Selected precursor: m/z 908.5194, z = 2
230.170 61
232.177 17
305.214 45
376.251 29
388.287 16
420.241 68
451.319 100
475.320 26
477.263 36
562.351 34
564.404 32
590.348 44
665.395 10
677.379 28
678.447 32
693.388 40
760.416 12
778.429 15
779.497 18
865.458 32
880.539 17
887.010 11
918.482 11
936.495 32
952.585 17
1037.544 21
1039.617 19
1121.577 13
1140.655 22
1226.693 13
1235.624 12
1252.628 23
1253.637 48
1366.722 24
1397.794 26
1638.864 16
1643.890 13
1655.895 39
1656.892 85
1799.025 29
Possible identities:
* [TMTpro]-DGLSTSATTNLK[TMTpro] | 0.99
Molecular formula: C65[13C]14H136N16[15N]4O27; Monoisotopic mass: 1815.0235 Da; Precursor error: +0.4 ppm; Explained intensity: 52%; Bonds covered: 11 of 11; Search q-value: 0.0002; From protein: Apolipoprotein B-100 (Apob, E9Q414); Taxon: Mus musculus; Observed mass: 1815.024 Da; Stretches of unproven order: none
Peak annotations:
| m/z | ion |
|---|---|
| 305.214 | tag ion |
| 420.241 | b1 |
| 451.319 | y1 |
| 477.263 | b2 |
| 562.351 | a3 |
| 564.404 | y2 |
| 590.348 | b3 |
| 677.379 | b4 |
| 678.447 | y3 |
| 760.416 | b5-H2O |
| 778.429 | b5 |
| 779.497 | y4 |
| 865.458 | b6 |
| 880.539 | y5 |
| 918.482 | b7-H2O |
| 936.495 | b7 |
| 1037.544 | b8 |
| 1226.693 | y9 |
| 1252.628 | b10 |

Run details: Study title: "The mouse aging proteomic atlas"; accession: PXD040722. Sample organism: Mus musculus. Conditions of this sample: strain: C57BL/6J; genotype: wild type; mixed in run: ages 6, 15, 24 and 30 months. Proteins were subjected to digestion with trypsin. Tandem mass spectra were obtained on Orbitrap Fusion Lumos.